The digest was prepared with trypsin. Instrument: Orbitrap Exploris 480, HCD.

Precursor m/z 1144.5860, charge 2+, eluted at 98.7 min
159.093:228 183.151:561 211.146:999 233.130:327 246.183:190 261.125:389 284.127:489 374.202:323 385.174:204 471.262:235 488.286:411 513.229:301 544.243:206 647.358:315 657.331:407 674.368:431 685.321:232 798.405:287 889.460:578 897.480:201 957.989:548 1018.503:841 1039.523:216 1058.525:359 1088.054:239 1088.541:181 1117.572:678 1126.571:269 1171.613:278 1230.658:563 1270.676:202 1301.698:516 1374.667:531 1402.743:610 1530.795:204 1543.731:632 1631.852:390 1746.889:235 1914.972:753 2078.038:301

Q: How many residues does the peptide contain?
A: Length: 20 residues.

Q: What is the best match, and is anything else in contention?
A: IPYPADTQTALVESQWNQVK
Match confidence: very strong, 99%

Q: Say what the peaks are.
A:
ion	m/z
y2	246.183
y4	488.286
y5	674.368
y7	889.460
y8	1018.503
y9	1117.572
y10	1230.658
y11	1301.698
y12	1402.743
y13	1530.795
y14	1631.852
y15	1746.889
y17	1914.972
y17++	957.989
y18	2078.038
y18++	1039.523
y19++	1088.054
b2	211.146
b4	471.262
b6	657.331
b10	1058.525
b11	1171.613
b12	1270.676
a2	183.151
int. PY-CO	233.130
int. PY	261.125
int. PAD	284.127
int. PADT	385.174
int. PYPAD	544.243
immonium W	159.093

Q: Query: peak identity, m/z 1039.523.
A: The ion y18++ gives the peak at m/z 1039.523; it corresponds to the last 18 residues (YPADTQTALVESQWNQVK), charge 2+.

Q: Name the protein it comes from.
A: ATP synthase subunit d, mitochondrial (100101181, Q1HPP3), residues 78 to 97.

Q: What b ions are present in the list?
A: b2, b4, b6, b10, b11 and b12.